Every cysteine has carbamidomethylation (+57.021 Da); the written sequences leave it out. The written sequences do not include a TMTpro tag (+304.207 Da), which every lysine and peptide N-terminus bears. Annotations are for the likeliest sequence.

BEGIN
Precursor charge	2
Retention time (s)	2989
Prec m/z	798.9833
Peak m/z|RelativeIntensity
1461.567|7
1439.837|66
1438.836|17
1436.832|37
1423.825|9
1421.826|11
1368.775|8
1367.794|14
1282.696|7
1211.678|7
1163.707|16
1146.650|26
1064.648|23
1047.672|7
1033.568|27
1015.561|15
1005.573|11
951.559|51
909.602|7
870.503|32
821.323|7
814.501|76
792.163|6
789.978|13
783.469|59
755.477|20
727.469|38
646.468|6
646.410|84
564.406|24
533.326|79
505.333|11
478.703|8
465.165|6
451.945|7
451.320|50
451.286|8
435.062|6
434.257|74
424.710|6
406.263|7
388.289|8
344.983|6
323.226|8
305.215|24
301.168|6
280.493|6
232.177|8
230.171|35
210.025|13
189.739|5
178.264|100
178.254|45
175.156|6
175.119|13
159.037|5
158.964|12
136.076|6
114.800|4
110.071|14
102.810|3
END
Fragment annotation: y1 +K = 451.320 | y2 +L = 564.406 | y3 +Y = 727.469 | y4 +S = 814.501 | y5 +H = 951.559 | y6 +L = 1064.648 | y7 +V = 1163.707 | b1 +E = 434.257 | b2 +V = 533.326 | b3 +L = 646.410 | b4 +H = 783.469 | b5 +S = 870.503 | b6 +Y = 1033.568 | b7 +L = 1146.650 | b6-18 = 1015.561 | a1 = 406.263 | a2 = 505.333 | a4 = 755.477 | a6 = 1005.573 | precursor-18^2+ = 789.978 | immonium H = 110.071 | immonium Y = 136.076 | intact tag = 305.215
Best candidate: EVLHSYLK
Posterior probability: 99%
Modified residues: only the fixed ones
Elemental formula: C62[13C]14H123N13[15N]4O19
Mass error: -0.7 ppm
Explained intensity: 59%
Bond coverage: 7 of 7
Species: Mus musculus
Precursor neutral mass: 1595.952 Da

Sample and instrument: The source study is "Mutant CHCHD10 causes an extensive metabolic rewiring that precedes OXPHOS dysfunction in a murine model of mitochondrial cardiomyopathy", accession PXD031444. The sample is from Mus musculus. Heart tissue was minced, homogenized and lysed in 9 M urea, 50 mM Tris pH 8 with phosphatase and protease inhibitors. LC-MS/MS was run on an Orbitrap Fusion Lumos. Sample conditions: material: heart. Proteolysis was carried out with trypsin. MS2 spectra: HCD, acquired on Orbitrap Fusion Lumos.